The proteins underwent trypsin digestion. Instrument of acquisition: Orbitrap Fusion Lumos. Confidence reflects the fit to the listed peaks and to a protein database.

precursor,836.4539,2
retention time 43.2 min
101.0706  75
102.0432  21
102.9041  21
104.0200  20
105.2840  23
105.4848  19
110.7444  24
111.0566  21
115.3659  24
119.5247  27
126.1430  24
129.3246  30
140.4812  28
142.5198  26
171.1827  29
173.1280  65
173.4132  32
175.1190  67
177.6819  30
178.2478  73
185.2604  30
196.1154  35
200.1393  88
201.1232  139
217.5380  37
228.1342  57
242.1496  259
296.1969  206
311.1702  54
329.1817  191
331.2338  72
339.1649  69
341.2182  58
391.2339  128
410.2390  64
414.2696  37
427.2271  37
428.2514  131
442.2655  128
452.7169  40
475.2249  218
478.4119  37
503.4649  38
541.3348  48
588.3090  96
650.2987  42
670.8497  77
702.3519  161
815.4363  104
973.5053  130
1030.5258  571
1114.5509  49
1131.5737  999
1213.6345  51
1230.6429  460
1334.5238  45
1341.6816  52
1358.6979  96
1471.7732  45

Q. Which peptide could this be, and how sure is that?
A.
1. ISLQVTGGTLNIGNER, confident, 99%

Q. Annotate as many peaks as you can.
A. 101.0706 is Imm-Q, 173.1280 is a2+, 175.1190 is y1+, 200.1393 is QV-CO internal, 201.1232 is b2+, 228.1342 is QV internal, 242.1496 is LQ internal, 296.1969 is b3-H2O+, 311.1702 is SLQ-H2O internal, 329.1817 is SLQ internal, 341.2182 is LQV internal, 414.2696 is a4+, 428.2514 is SLQV internal, 442.2655 is b4+, 475.2249 is y4+, 541.3348 is b5+, 588.3090 is y5+, 670.8497 is y13-H2O++, 702.3519 is y6+, 815.4363 is y7+, 973.5053 is y9+, 1030.5258 is y10+, 1114.5509 is y11-NH3+, 1131.5737 is y11+, 1230.6429 is y12+, 1341.6816 is y13-NH3+, 1358.6979 is y13+, 1471.7732 is y14+

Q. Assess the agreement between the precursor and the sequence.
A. Calculation gives m/z 836.4549, hence an error of -1.1 ppm.

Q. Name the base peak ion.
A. The peak at m/z 1131.5737 is the ion y11+, which here means the last 11 residues (TGGTLNIGNER), charge 1+.